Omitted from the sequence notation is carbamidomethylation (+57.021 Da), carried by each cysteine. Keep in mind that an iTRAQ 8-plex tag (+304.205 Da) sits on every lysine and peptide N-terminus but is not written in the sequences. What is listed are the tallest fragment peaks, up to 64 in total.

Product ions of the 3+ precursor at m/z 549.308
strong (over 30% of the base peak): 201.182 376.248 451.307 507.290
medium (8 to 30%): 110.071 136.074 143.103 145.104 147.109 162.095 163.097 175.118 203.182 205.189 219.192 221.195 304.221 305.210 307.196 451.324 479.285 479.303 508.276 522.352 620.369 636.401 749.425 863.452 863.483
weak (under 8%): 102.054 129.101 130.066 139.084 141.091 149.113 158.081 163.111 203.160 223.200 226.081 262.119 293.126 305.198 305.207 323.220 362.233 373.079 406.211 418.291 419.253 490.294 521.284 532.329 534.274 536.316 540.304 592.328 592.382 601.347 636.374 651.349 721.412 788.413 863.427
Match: AMIENFNAK, very strong
PTMs: only the fixed ones
Molecular formula: C59[13C]14H120N18[15N]2O20S
Monoisotopic mass: 1644.9119 Da
Explained intensity: 41%
Bonds covered: 8 of 8
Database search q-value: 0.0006
Measured neutral mass: 1644.902 Da
Residues the ladder does not order: none
Interpreted peaks: 102.054 = imm. E; 305.210 = whole tag; 376.248 = b(1); 451.324 = y(1); 479.303 = a(2); 507.290 = b(2); 522.352 = y(2); 592.382 = a(3); 620.369 = b(3); 636.401 = y(3); 749.425 = b(4); 863.452 = b(5)

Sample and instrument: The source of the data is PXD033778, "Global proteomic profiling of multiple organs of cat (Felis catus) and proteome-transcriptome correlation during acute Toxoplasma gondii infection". The sample comes from Felis catus. Recorded for this sample: time: 7 days post-infection. Proteins were subjected to digestion with trypsin. MS used: TripleTOF 5600.